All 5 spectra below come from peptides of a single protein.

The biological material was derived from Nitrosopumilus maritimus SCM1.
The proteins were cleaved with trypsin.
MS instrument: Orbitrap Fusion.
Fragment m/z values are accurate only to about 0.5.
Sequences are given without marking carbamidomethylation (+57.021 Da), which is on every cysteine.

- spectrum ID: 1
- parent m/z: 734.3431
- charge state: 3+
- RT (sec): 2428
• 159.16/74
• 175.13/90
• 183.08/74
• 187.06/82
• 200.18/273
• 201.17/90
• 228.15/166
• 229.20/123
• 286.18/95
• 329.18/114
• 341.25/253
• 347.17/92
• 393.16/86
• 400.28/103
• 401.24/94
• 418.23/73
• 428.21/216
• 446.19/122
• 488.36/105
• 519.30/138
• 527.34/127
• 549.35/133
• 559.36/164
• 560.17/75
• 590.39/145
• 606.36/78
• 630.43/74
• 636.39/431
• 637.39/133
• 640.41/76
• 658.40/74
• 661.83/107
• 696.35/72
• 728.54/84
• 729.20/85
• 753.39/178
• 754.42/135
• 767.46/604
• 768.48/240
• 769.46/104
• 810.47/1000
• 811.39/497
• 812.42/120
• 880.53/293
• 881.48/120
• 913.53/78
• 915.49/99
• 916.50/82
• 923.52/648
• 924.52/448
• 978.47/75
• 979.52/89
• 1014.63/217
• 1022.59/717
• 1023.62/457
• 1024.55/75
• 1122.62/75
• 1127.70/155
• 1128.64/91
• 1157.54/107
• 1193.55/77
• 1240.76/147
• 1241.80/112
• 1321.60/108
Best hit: LDGFSGHSDYNQLMSFVQR (high)
Ions assigned: {"767.46": "y6", "636.39": "y5", "880.53": "y7", "768.48": "y6 M+1", "559.36": "b6-H2O", "590.39": "y15+++", "637.39": "y5 M+1", "549.35": "y4", "881.48": "y7 M+1", "1321.60": "b12", "286.18": "b3", "175.13": "y1", "728.54": "precursor-H2O+++", "1193.55": "b11", "560.17": "b6-H2O M+1", "1122.62": "y9", "658.40": "y17+++", "696.35": "b7-H2O"}

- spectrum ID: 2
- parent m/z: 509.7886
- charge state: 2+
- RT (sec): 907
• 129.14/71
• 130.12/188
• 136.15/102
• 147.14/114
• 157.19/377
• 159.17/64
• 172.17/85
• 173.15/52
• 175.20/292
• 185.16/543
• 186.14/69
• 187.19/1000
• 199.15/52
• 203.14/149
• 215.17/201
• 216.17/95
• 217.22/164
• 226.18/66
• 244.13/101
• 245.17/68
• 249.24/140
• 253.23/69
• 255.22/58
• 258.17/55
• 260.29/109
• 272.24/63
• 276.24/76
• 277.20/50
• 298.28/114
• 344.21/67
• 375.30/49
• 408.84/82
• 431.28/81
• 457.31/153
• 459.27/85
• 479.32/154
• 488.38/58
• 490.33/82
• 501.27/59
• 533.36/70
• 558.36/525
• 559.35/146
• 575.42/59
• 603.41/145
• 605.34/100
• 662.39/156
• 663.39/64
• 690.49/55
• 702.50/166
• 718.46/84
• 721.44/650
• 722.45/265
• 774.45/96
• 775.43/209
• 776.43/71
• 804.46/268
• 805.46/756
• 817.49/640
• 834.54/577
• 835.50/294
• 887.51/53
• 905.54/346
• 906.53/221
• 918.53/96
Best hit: IALYTNAPR (high)
Ions assigned: {"721.44": "y6", "817.49": "y7-NH3", "834.54": "y7", "185.16": "b2", "558.36": "y5", "157.19": "a2", "905.54": "y8", "835.50": "y7 M+1", "175.20": "y1", "722.45": "y6 M+1", "906.53": "y8 M+1", "457.31": "y4", "559.35": "y5 M+1", "298.28": "b3", "136.15": "imm(Y)", "272.24": "y2", "255.22": "y2-NH3", "887.51": "y8-H2O"}

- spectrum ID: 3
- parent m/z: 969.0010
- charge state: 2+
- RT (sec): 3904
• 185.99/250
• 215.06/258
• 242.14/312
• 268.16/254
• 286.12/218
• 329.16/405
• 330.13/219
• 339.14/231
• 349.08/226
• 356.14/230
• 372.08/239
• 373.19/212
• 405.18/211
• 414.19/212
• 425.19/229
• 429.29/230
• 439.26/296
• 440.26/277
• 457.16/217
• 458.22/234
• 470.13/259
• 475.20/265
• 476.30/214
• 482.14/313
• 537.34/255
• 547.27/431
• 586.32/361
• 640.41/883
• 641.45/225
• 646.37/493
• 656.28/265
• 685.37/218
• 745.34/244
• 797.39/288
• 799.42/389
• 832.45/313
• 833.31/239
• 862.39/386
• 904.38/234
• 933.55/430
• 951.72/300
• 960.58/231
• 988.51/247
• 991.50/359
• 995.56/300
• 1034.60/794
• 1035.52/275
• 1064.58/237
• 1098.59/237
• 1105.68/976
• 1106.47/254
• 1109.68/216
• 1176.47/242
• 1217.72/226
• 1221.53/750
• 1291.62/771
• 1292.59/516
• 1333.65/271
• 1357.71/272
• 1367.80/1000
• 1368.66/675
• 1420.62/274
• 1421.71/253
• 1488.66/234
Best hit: LQNTLFDTATGEVSIEAK (high)
Ions assigned: {"1367.80": "y13", "1105.68": "y11", "1291.62": "b12", "1368.66": "y13 M+1", "1292.59": "b12 M+1", "646.37": "y6", "547.27": "y5", "933.55": "y9", "329.16": "y3-H2O", "832.45": "y8 or b7", "242.14": "b2", "439.26": "b4-H2O", "339.14": "b3-NH3", "356.14": "b3", "429.29": "a4", "457.16": "b4"}

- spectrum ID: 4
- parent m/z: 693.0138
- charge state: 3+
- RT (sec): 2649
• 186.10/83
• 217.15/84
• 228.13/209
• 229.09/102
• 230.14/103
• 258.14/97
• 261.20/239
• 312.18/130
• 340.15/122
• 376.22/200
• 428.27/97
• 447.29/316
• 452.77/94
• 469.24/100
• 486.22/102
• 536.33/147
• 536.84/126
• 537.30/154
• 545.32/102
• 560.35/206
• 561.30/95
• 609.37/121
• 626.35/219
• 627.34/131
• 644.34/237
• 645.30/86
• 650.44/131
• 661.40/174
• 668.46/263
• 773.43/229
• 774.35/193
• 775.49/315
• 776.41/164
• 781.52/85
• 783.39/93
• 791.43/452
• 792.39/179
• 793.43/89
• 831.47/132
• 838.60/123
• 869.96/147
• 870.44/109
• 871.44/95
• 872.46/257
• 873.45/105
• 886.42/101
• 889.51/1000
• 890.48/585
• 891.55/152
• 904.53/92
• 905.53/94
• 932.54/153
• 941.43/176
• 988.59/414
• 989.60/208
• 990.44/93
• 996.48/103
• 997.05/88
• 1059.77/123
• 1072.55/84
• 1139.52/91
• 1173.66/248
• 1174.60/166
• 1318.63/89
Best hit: QEVESAFINAVNNTLADGGK (high)
Ions assigned: {"889.51": "y9", "890.48": "y9 M+1", "791.43": "b7", "988.59": "y10", "447.29": "y5", "775.49": "y8", "872.46": "y9-NH3", "1173.66": "y12", "261.20": "y3", "773.43": "b7-H2O", "626.35": "b6-H2O", "989.60": "y10 M+1", "560.35": "y6", "376.22": "y4", "792.39": "b7 M+1", "661.40": "y7", "1174.60": "y12 M+1", "776.41": "y8 M+1", "536.33": "b10-H2O++", "873.45": "y9-NH3 M+1", "230.14": "a2", "545.32": "b10++ or a5", "486.22": "b4", "469.24": "b4-NH3", "258.14": "b2", "561.30": "y6 M+1", "904.53": "b8"}

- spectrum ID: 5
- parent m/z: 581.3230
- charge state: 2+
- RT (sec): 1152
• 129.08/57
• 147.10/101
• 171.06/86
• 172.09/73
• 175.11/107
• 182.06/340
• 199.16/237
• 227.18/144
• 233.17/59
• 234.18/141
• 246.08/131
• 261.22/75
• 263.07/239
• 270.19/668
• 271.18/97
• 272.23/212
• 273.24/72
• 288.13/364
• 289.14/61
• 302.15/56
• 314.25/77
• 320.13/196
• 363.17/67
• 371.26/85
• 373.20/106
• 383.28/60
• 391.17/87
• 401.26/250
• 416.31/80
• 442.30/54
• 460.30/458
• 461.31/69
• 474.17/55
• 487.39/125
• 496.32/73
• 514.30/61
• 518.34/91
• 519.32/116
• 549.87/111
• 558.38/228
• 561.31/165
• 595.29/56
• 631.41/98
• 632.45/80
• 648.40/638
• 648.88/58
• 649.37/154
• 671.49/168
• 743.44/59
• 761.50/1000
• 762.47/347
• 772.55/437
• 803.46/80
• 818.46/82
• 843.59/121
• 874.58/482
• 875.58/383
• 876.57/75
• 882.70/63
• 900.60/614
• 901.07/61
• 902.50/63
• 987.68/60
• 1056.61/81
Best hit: SSLLLSTPESK (high)
Ions assigned: {"761.50": "y7", "270.19": "b3-H2O", "648.40": "y6", "874.58": "y8", "460.30": "y4", "288.13": "b3", "762.47": "y7 M+1", "401.26": "b4", "272.23": "y5-H2O++", "561.31": "y5", "234.18": "y2", "175.11": "b2", "373.20": "a4", "147.10": "y1 or a2", "631.41": "y6-NH3", "1056.61": "y10-H2O", "496.32": "b5-H2O", "461.31": "y4 M+1", "363.17": "y3", "514.30": "b5", "383.28": "b4-H2O", "987.68": "y9", "743.44": "y7-H2O", "129.08": "y1-H2O", "442.30": "y4-H2O"}

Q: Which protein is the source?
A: Transcription termination factor FttA (fttA, A9A2U6).

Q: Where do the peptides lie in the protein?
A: IALYTNAPR (41-49), LQNTLFDTATGEVSIEAK (98-115), SSLLLSTPESK (203-213), QEVESAFINAVNNTLADGGK (400-419), LDGFSGHSDYNQLMSFVQR (583-601).

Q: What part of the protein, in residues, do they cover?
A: The protein has 646 residues and they cover 77 of them (12%).